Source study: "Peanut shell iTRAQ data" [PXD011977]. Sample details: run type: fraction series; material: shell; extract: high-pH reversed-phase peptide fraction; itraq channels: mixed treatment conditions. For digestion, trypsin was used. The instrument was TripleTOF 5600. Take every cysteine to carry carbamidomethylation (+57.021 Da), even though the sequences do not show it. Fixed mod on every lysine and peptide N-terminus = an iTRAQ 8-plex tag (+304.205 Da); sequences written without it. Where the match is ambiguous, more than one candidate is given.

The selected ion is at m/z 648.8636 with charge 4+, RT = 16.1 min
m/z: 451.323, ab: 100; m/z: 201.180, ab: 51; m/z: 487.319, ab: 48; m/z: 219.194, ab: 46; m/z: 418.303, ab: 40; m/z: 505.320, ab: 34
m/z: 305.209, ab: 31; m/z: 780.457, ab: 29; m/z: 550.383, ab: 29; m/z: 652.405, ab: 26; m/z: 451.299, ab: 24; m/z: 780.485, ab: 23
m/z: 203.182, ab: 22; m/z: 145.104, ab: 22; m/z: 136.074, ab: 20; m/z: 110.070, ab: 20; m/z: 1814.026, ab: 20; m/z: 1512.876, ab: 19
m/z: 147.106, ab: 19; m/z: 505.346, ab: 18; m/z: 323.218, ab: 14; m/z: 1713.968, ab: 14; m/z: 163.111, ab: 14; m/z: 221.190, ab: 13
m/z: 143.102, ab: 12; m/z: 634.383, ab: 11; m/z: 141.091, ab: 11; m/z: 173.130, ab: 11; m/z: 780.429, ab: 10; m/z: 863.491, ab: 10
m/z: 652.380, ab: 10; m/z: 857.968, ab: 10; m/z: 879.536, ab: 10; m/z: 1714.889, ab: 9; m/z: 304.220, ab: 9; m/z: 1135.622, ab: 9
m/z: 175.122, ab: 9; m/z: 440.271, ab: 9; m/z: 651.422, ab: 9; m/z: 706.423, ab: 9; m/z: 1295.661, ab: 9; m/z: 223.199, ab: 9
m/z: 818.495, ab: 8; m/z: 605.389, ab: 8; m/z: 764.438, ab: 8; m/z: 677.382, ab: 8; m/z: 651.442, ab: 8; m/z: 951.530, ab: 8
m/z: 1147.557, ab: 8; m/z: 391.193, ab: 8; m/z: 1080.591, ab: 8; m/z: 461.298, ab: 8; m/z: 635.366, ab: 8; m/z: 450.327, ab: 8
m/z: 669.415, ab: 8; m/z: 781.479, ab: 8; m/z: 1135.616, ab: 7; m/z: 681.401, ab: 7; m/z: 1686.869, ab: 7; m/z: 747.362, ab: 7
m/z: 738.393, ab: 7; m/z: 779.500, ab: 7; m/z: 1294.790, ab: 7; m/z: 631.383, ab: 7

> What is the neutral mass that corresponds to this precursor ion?
Applying (m/z − 1.00728) × 4 yields 2591.425 Da.

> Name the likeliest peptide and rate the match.
- LSFQVSDKENGGATVK	almost certain

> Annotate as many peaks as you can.
418.303 b1 | 451.323 y1 | 487.319 b2-H2O | 505.320 b2 | 550.383 y2 | 634.383 b3-H2O | 651.442 y3 | 652.405 b3 | 677.382 internal DKE | 779.500 y5 | 780.457 b4 | 818.495 y6-H2O | 879.536 b5 | 1713.968 y11 | 1814.026 b11

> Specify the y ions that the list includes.
y1, y2, y3, y5 and y11.